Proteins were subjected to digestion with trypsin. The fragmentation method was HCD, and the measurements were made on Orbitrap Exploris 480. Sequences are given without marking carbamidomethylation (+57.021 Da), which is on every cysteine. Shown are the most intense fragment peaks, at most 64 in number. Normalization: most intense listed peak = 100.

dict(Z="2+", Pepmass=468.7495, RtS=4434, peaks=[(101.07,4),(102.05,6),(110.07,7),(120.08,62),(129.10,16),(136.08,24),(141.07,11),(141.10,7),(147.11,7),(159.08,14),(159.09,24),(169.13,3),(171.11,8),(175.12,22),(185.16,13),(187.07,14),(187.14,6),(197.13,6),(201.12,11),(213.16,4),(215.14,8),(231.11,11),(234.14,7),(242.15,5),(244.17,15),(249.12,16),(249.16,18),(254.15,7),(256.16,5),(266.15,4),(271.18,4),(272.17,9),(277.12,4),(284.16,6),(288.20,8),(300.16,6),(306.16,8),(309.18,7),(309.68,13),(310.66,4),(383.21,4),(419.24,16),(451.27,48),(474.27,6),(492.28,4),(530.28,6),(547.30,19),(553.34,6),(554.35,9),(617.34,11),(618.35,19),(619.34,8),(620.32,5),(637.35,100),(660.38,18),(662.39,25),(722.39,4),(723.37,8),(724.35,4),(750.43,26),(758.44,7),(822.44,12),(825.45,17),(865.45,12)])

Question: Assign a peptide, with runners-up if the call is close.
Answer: ADIWYLR
P(correct): 0.99

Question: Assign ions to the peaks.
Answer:
- y1, 175.12
- y2, 288.20
- y3, 451.27
- y4, 637.35
- y5, 750.43
- y6, 865.45
- b2, 187.07
- y2-NH3, 271.18
- y4-NH3, 620.32
- y4-NH3 2+, 310.66
- a2, 159.08
- imm Y, 136.08
- imm W, 159.09

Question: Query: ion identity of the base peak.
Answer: Identity of m/z 637.35: y4 - the last 4 residues (WYLR), charge 1+.